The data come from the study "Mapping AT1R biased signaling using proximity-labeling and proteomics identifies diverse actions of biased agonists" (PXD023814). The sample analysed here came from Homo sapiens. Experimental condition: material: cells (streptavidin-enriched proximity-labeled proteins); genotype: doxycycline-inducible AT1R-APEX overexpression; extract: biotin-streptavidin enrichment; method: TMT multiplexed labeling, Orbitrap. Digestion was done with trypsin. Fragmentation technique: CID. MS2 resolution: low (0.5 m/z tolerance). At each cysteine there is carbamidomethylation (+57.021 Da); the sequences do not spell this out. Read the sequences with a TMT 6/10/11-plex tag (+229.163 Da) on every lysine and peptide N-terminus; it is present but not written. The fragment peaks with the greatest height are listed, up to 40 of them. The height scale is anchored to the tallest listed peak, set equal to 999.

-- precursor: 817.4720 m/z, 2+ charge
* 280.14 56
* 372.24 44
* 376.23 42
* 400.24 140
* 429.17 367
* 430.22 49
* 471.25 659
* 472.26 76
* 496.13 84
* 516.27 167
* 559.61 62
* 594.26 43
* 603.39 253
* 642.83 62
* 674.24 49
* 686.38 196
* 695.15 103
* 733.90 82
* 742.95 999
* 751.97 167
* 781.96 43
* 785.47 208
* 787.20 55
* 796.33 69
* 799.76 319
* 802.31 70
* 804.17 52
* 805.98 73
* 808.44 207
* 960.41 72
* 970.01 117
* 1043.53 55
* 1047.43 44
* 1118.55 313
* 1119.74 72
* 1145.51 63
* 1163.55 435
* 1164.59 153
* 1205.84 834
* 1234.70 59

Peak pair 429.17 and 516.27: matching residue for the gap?
That is a gap of 87.10, so it matches serine (S) (residue mass 87.03).

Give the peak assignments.
429.17 [y4], 516.27 [y5], 674.24 [y7], 1163.55 [y12], 1234.70 [y13], 400.24 [b2], 471.25 [b3], 960.41 [b8], 1047.43 [b9], 1118.55 [b10], 1145.51 [y12-18], 372.24 [a2], 808.44 [parent-18^2], 430.22 [y4 13C], 472.26 [b3 13C], 1119.74 [b10 13C], 1164.59 [y12 13C]

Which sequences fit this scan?
GLAPPPPTSASPSLL - confident, 99%

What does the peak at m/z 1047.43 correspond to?
The m/z 1047.43 peak is b9, meaning the first 9 residues (GLAPPPPTS), charge 1+.

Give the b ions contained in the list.
b2, b3, b8, b9 and b10.